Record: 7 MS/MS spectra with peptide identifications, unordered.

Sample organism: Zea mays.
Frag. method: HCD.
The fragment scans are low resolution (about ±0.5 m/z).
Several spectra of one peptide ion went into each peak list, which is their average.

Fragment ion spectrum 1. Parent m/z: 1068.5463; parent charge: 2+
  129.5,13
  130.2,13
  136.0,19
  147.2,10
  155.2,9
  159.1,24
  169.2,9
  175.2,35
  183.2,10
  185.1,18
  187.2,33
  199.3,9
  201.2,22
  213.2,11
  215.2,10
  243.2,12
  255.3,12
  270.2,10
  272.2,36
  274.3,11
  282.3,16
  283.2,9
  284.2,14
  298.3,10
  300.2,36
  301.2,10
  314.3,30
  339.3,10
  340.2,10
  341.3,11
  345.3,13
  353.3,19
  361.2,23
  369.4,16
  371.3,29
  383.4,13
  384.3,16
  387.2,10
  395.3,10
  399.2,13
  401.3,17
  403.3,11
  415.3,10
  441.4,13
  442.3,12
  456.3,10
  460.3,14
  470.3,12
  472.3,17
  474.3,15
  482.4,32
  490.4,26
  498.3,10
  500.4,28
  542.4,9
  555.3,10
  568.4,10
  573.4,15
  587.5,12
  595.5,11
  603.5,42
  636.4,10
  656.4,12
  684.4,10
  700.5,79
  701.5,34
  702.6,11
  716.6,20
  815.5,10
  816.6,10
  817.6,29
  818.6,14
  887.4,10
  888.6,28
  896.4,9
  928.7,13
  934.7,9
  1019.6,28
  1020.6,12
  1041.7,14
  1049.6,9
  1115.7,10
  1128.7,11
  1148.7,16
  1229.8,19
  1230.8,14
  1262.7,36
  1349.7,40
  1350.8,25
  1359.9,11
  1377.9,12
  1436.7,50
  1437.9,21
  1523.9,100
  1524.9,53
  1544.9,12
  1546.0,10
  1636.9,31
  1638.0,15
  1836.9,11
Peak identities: y(1) 175.2; y(2) 274.3; y(3) 361.2; y(4) 490.4; y(5) 603.5; y(6) 716.6; y(7) 817.6; y(8) 888.6; y(9) 1019.6; y(10) 1148.7; y(11) 1262.7; y(12) 1349.7; y(13) 1436.7; y(14) 1523.9; y(15) 1636.9; y(17) 1836.9; b(2) 187.2; b(3) 300.2; b(4) 371.3; b(5) 500.4; b(7) 700.5; b(2)-H2O 169.2; b(3)-H2O 282.3; b(4)-H2O 353.3; b(5)-H2O 482.4; b(6)-H2O 595.5; a(2) 159.1; a(3) 272.2; a(5) or y(4)-H2O 472.3; b(7) isotope 701.5; y(7) isotope 818.6; y(9) isotope 1020.6; y(12) isotope 1350.8; y(13) isotope 1437.9; y(14) isotope 1524.9; y(15) isotope 1638.0
Leading candidate: SVIAEISSSNEMATLLESVR
Est. probability: 0.99
Cleavages seen: 18 of 19

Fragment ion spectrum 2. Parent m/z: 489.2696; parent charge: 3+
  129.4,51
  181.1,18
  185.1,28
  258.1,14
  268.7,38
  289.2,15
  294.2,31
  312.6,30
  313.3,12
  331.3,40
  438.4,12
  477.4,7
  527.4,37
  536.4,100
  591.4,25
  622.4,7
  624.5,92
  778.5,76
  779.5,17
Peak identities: y(3) 331.3; y(5) 591.4; b(2) 294.2; b(4) 536.4; b(4)^2+ 268.7; b(6) 778.5; b(7)^2+ 438.4; y(3)-H2O 313.3; b(6) isotope 779.5
Leading candidate: RHLELEPM[Oxidation]IVGR
Est. probability: 0.90
Cleavages seen: 5 of 11

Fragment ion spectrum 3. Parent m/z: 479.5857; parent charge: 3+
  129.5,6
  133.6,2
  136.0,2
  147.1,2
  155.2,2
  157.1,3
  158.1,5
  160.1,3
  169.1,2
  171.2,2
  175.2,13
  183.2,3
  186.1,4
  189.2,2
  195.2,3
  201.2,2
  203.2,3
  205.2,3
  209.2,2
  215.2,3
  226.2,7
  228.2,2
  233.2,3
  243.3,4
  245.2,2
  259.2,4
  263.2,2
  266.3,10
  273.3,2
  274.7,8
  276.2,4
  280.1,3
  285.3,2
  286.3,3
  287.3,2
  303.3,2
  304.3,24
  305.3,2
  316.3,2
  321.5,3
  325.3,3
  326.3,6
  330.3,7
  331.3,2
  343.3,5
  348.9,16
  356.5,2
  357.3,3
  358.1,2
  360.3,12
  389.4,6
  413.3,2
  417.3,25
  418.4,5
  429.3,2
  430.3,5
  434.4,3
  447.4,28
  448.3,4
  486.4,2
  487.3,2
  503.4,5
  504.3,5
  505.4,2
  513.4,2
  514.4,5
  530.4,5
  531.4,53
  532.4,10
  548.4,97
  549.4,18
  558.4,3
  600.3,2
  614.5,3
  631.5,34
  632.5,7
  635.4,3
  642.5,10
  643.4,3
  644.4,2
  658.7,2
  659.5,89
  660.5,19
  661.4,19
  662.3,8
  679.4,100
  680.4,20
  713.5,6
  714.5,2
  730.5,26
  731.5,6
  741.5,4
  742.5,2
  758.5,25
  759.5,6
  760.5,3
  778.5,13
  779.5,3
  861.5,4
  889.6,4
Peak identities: y(1) 175.2; y(2) 303.3; y(3) 360.3; y(4) 447.4; y(5) 548.4; y(6) 679.4; y(7) 778.5; b(2) 304.3; b(3) 417.3; b(4) 531.4; b(4)^2+ 266.3; b(5) 659.5; b(6) 758.5; b(7) 889.6; y(3)-NH3 343.3; y(4)-NH3 430.3; b(4)-H2O 513.4; b(4)-NH3 514.4; b(5)-NH3 642.5; a(2) 276.2; a(3) 389.4; a(6) 730.5; a(5) or b(11)^2+ 631.5; b(3) isotope 418.4; y(4) isotope 448.3; b(4) isotope 532.4; y(5) isotope 549.4; b(5)-NH3 isotope 643.4; b(5) isotope 660.5; y(6) isotope 680.4; b(6) isotope 759.5; y(7) isotope 779.5
Leading candidate: RFLNQVMTSGQR
Est. probability: 0.99
Cleavages seen: 10 of 11

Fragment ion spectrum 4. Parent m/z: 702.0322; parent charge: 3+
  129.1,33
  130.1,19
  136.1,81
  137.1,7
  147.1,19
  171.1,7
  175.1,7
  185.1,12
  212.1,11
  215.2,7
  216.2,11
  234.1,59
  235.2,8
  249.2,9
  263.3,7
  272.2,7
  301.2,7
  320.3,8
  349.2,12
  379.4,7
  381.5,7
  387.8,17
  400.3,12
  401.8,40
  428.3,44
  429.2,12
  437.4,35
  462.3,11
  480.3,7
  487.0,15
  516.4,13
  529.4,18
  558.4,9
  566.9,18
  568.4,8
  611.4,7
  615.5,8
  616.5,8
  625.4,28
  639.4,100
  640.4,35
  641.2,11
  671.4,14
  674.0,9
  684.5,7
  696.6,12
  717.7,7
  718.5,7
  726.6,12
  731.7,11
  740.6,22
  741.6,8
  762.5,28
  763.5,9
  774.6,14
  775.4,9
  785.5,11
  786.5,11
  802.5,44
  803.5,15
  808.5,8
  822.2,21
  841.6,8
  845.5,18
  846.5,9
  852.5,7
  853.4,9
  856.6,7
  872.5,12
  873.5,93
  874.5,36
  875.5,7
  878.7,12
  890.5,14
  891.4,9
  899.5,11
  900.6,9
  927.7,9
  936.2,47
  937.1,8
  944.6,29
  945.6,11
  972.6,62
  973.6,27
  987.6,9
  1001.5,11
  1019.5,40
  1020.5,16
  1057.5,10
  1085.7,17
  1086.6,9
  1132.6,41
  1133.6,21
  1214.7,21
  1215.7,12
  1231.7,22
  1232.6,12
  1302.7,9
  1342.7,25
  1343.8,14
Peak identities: y(1) 147.1; y(2) 234.1; y(3) 349.2; y(3)^2+ 175.1; y(4) 462.3; y(5) 625.4; y(6) 762.5; y(7) 890.5; y(8) 1019.5; y(9) 1132.6; y(9)^2+ 566.9; y(10) 1231.7; y(11) 1302.7; b(4) 428.3; b(5)^2+ 263.3; b(6) 639.4; b(6)^2+ 320.3; b(7) 802.5; b(7)^2+ 401.8; b(8) 873.5; b(8)^2+ 437.4; b(9) 972.6; b(9)^2+ 487.0; b(10) 1085.7; b(11) 1214.7; b(12) 1342.7; b(13)^2+ 740.6; b(14)^2+ 822.2; b(15)^2+ 878.7; b(16)^2+ 936.2; y(2)-H2O 216.2; y(7)-H2O 872.5; y(8)-H2O 1001.5; b(8)-NH3 856.6; a(4) 400.3; a(6) 611.4; a(8) 845.5; y(1)-H2O or a(1) 129.1; immonium Y 136.1; b(4) isotope 429.2; b(6) isotope 640.4; y(6) isotope 763.5; b(7) isotope 803.5; b(8) isotope 874.5; y(7) isotope 891.4; b(9) isotope 973.6; y(8) isotope 1020.5; b(10) isotope 1086.6; y(9) isotope 1133.6; b(11) isotope 1215.7; y(10) isotope 1232.6; b(12) isotope 1343.8
Leading candidate: RGTLPNYAVIEQHYLDSK
Est. probability: 0.99
Cleavages seen: 14 of 17

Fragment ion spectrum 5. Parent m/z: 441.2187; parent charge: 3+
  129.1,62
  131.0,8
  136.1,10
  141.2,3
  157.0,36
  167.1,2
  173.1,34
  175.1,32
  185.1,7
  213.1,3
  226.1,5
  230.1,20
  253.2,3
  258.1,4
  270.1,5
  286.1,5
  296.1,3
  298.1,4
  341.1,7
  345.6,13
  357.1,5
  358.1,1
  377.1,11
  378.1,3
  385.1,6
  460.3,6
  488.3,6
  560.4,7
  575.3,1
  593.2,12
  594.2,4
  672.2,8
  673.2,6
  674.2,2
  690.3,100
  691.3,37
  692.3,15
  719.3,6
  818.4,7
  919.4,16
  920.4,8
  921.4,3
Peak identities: y(1) 175.1; y(3) 377.1; y(5) 593.2; y(6) 690.3; y(6)^2+ 345.6; y(7) 818.4; y(8) 919.4; y(8)^2+ 460.3; y(10)^2+ 560.4; y(1)-H2O 157.0; y(6)-H2O 672.2; b(3)-H2O 286.1; b(4)-H2O 385.1; y(3) isotope 378.1; y(5) isotope 594.2; y(6) isotope 691.3; y(8) isotope 920.4
Leading candidate: SDTVTKPSEAMR
Est. probability: 0.99
Cleavages seen: 7 of 11

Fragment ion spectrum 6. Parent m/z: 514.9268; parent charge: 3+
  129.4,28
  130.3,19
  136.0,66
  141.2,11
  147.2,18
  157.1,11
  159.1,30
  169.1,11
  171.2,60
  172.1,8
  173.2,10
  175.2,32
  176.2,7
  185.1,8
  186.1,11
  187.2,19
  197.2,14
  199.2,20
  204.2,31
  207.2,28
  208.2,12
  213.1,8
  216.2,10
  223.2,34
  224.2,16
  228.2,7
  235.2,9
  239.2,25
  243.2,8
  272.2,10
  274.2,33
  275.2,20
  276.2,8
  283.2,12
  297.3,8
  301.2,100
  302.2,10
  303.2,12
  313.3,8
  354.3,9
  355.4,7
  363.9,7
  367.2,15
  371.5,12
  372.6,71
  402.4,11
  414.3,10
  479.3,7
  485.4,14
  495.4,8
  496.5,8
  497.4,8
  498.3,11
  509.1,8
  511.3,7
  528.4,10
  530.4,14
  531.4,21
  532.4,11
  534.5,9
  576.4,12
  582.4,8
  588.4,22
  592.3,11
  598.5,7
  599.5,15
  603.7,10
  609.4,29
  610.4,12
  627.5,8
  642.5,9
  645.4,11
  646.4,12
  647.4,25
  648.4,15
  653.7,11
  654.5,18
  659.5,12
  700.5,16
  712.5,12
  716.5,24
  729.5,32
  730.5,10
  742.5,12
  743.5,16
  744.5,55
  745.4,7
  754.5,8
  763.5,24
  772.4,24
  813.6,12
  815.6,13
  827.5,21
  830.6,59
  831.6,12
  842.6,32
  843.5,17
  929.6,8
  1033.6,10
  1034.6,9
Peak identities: y(1) 147.2; y(2) 204.2; y(3) 301.2; y(5) 485.4; y(6) 599.5; y(7) 700.5; b(2) 239.2; b(3) 367.2; b(4) 495.4; b(6) 609.4; b(7) 772.4; y(2)-H2O 186.1; y(3)-H2O 283.2; y(4)-H2O 354.3; y(6)-NH3 582.4; b(6)-NH3 592.3; parent-H2O^3+ 509.1; immonium Y 136.0; b(6) isotope 610.4
Leading candidate: THQQGGYATNLAPGK
Est. probability: 0.99
Cleavages seen: 11 of 14

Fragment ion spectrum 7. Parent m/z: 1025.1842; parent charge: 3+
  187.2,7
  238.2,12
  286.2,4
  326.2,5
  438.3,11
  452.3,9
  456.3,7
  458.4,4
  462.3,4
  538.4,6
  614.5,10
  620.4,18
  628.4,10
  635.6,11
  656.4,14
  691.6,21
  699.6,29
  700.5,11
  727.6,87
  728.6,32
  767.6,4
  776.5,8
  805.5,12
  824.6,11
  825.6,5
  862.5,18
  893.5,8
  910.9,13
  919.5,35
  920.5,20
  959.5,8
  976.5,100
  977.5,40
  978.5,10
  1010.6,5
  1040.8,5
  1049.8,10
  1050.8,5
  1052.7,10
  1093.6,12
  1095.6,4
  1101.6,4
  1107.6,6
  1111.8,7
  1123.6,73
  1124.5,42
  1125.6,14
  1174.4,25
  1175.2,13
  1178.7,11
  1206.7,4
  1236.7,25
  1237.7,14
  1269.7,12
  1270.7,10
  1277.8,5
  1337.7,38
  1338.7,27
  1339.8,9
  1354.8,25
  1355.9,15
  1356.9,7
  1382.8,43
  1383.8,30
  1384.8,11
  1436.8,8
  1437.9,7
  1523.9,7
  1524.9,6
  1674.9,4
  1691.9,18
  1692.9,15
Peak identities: y(5) 620.4; y(7) 805.5; y(8) 862.5; y(9) 919.5; y(10) 976.5; y(11) 1123.6; y(12) 1236.7; y(13) 1337.7; y(14) 1436.8; y(15) 1523.9; y(17) 1691.9; y(23)^2+ 1174.4; b(6) 614.5; b(7) 727.6; b(8) 824.6; b(10) 1052.7; b(12) 1269.7; b(12)^2+ 635.6; b(13) 1382.8; b(20)^2+ 1049.8; y(2)-H2O 286.2; y(10)-NH3 959.5; y(17)-NH3 1674.9; b(20)-H2O^2+ 1040.8; a(7) 699.6; a(13) 1354.8; b(7) isotope 728.6; b(8) isotope 825.6; y(9) isotope 920.5; y(10) isotope 977.5; y(11) isotope 1124.5; y(12) isotope 1237.7; b(12) isotope 1270.7; y(13) isotope 1338.7; b(13) isotope 1383.8; y(14) isotope 1437.9; y(15) isotope 1524.9; y(17) isotope 1692.9
Leading candidate: RIGVTSLPPMGC[Carbamidomethyl]LPASVTLFGGGNAGC[Carbamidomethyl]VER
Est. probability: 0.99
Cleavages seen: 16 of 29